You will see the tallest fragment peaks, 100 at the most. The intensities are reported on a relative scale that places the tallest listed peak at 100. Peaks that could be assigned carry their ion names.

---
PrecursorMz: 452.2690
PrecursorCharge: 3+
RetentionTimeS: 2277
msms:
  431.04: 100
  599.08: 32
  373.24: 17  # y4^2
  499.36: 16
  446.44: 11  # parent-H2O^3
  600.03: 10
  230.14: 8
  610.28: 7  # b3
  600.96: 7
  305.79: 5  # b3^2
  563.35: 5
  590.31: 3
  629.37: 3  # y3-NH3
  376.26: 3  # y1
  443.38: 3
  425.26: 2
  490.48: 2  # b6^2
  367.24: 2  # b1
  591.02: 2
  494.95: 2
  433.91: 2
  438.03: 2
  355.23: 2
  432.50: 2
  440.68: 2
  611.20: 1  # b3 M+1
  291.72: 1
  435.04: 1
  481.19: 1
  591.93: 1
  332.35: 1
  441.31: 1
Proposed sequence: (+229.16)-HNEVNRK(+229.16), almost certain
Mods: a TMT 6/10/11-plex tag on the N-terminus and a TMT 6/10/11-plex tag on K7
Formula: C52[13C]8H101N17[15N]2O16
Precursor mass error: -2.3 ppm
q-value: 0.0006
Source protein: FAD-linked sulfhydryl oxidase ALR (Gfer, Q63042)
Species: Rattus norvegicus

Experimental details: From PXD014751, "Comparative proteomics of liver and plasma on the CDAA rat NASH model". Origin (species): Rattus norvegicus. Sample conditions: strain: Han Wistar (RjHan:WI); time: 12 weeks on diet; diet: CDAA and CSAA animals mixed in one TMT plex. Protease used: trypsin. Run on Orbitrap Fusion Lumos, fragmented with CID. Low-resolution MS/MS; allow 0.5 m/z on fragment masses.